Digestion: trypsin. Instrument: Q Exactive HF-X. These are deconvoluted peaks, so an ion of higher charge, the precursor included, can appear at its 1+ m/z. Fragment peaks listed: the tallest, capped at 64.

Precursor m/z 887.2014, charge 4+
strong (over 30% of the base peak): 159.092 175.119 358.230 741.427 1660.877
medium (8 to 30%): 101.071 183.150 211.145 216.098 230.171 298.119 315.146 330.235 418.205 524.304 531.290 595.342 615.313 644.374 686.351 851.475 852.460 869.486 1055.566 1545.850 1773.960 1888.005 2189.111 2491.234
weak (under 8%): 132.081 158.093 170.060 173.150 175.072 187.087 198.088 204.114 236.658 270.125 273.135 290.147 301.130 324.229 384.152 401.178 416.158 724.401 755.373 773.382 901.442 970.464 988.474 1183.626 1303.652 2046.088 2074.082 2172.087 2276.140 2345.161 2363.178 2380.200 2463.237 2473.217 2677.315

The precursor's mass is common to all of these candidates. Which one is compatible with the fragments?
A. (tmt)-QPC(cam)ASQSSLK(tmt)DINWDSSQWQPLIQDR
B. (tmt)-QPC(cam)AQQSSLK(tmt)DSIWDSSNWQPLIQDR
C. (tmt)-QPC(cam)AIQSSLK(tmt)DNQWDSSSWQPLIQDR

The answer is A. b and y ions matched to peaks: 25 for A, 13 for B and 13 for C.

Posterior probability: 99%
Identified fragments:
175.12: y1
290.15: y2
418.21: y3
531.29: y4
644.37: y5
741.43: y6
869.49: y7
1055.57: y8
1183.63: y9
358.23: b1
615.31: b3
686.35: b4
773.38: b5
901.44: b6
988.47: b7
1545.85: b10
1660.88: b11
1773.96: b12
1888.01: b13
2074.08: b14
2189.11: b15
2276.14: b16
2363.18: b17
2491.23: b18
2677.32: b19
158.09: y1-NH3
401.18: y3-NH3
724.40: y6-NH3
851.48: y7-H2O
852.46: y7-NH3
755.37: b5-H2O
970.46: b7-H2O
2172.09: b15-NH3
2345.16: b17-H2O
2473.22: b18-H2O
330.24: a1
2046.09: a14
2463.24: a18
175.07: SS internal
183.15: PL-CO internal
198.09: SQ-H2O internal
211.15: PL internal
216.10: SQ internal
273.14: NW-CO internal
301.13: NW internal
315.15: QW internal
324.23: PLI internal
416.16: NWD internal
101.07: immonium Q
159.09: immonium W
230.17: whole tag